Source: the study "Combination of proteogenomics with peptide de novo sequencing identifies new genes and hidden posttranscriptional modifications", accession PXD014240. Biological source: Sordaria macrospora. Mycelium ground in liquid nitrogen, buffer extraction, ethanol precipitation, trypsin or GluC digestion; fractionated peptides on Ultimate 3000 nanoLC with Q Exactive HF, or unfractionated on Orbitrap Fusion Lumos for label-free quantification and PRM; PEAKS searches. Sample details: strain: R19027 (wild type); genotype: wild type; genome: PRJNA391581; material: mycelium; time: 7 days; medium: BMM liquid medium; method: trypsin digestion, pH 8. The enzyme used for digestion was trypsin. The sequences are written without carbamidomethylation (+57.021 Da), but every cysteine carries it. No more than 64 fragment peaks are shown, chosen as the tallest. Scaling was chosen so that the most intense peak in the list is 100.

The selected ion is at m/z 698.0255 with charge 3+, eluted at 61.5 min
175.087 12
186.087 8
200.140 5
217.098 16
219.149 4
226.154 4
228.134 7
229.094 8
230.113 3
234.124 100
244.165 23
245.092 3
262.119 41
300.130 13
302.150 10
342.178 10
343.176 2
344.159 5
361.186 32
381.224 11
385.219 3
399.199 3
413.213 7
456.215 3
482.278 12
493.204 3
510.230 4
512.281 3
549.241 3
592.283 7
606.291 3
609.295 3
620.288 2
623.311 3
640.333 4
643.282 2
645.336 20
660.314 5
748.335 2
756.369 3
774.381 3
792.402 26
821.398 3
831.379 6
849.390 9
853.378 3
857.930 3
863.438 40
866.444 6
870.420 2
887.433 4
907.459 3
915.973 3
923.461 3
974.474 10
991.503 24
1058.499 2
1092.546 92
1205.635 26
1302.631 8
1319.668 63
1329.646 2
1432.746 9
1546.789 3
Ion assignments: internal-AN = 186.087 | internal-NL-CO = 200.140 | y2-H2O = 226.154 | internal-NL = 228.134 | internal-NN = 229.094 | internal-TQ = 230.113 | a2 = 234.124 | y2 = 244.165 | b2-NH3 = 245.092 | b2 = 262.119 | internal-ANN = 300.130 | internal-NNL = 342.178 | b3-H2O = 343.176 | b3-NH3 = 344.159 | b3 = 361.186 | y3 = 381.224 | internal-VANN = 399.199 | internal-ANNL = 413.213 | y4 = 482.278 | internal-FYTH = 549.241 | b6-NH3 = 643.282 | y5 = 645.336 | b6 = 660.314 | b7-NH3 = 756.369 | y6-H2O = 774.381 | y6 = 792.402 | y15-NH3^2 = 857.930 | y7 = 863.438 | y15^2 = 866.444 | b8-NH3 = 870.420 | b8 = 887.433 | y16-NH3^2 = 907.459 | y16^2 = 915.973 | y8-NH3 = 974.474 | y8 = 991.503 | y9 = 1092.546 | y10 = 1205.635 | y11-NH3 = 1302.631 | y11 = 1319.668 | y12 = 1432.746 | y13 = 1546.789
Potential peptides: {"NFVANNLNITQAFYTHPK": 0.99}
Molecular formula: C96H142N26O27
Theoretical neutral mass: 2091.0538 Da
Precursor error: +0.4 ppm
Share of listed intensity explained: 86%
Bonds covered: 14 of 17
Protein: 3,2-trans-enoyl-CoA isomerase (SMACR_06710, A0A8S8ZPV2)
Organism: Sordaria macrospora
Measured neutral mass: 2091.055 Da
Order taken from the database: N1-F2, A4-N5, P17-K18